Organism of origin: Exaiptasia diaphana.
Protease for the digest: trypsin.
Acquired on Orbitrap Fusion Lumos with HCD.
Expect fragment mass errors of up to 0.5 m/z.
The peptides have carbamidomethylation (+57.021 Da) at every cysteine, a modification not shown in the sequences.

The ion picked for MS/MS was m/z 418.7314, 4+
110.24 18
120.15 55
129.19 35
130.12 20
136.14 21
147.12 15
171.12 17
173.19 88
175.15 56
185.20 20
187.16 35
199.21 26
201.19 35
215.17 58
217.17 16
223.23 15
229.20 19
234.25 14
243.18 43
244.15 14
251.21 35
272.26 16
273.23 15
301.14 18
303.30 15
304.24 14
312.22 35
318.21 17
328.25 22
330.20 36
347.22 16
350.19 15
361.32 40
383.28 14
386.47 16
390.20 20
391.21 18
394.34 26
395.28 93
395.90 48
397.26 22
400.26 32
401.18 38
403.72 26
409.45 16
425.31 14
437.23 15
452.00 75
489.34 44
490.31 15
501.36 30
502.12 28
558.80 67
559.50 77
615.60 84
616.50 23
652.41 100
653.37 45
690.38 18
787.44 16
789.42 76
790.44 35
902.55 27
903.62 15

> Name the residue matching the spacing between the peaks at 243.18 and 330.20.
Difference 87.02, in line with serine (S) (residue mass 87.03).

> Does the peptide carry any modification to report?
No, there is none to report.

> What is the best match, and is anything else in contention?
IESLLDVLHYKGER
Confidence in the match: almost certain
Other possibilities: n/a

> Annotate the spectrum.
mz,ion
175.15,y1
304.24,y2
361.32,y3
489.34,y4
652.41,y5
789.42,y6
395.28,y6^2
902.55,y7
452.00,y7^2
501.36,y8^2
558.80,y9^2
615.60,y10^2
243.18,b2
330.20,b3
312.22,b3-H2O
425.31,b4-H2O
215.17,a2
110.24,H immonium
136.14,Y immonium
490.31,y4+i
653.37,y5+i
790.44,y6+i
903.62,y7+i

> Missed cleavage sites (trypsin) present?
The missed-cleavage count is 1, with no cut after K11.

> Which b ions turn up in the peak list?
b2 and b3.

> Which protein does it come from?
Tight junction protein ZO-1-like (A0A913X555), residues 55 to 68.

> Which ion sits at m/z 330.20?
mz=330.20; ion=b3; description=the first 3 residues (IES), charge 1+